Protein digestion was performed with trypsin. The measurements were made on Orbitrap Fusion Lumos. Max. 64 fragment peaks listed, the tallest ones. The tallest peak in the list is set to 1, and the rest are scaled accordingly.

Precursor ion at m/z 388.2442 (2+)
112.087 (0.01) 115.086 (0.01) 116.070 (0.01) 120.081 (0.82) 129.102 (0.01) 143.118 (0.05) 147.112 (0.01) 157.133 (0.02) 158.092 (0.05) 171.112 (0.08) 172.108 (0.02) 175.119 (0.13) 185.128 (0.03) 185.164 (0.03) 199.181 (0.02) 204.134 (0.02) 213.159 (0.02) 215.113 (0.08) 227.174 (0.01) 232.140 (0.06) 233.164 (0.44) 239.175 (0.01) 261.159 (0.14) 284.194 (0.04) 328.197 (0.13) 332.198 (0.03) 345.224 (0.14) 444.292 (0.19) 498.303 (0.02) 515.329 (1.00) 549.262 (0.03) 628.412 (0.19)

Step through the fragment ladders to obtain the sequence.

Since the precursor at m/z 388.2442 has charge 2+, its neutral mass is 774.474 Da.

The y ladder begins at 19.018 (water plus a proton) and is read from the C-terminus:
y1 175.119: +156.101 = R
y2 232.140: +57.021 = G
y3 345.224: +113.084 = L/I
y4 444.292: +99.068 = V
y5 515.329: +71.037 = A
y6 628.412: +113.083 = L/I
The whole peptide (MH+) lies 147.07 above the last y ion, matching F

From a start of one proton (1.007), the b ions read from the N-terminal end:
b2 261.159: +260.152 = a gap that could be F + L/I
b3 332.198: +71.039 = A

So the match is FLAVLGR, and its mass works out to 774.475 Da. The masses do not tell L from I, so that choice is not read from the ladders.

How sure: 0.99
Fragment annotation: 112.087 imm R-NH3; 120.081 imm F; 143.118 int. AV-CO; 157.133 int. LA-CO; 158.092 y1-NH3; 171.112 int. AV; 175.119 y1; 185.128 int. LA; 185.164 int. VL-CO; 213.159 int. VL; 215.113 y2-NH3; 232.140 y2; 233.164 a2; 261.159 b2; 284.194 int. LAV; 328.197 y3-NH3; 332.198 b3; 345.224 y3; 444.292 y4; 498.303 y5-NH3; 515.329 y5; 628.412 y6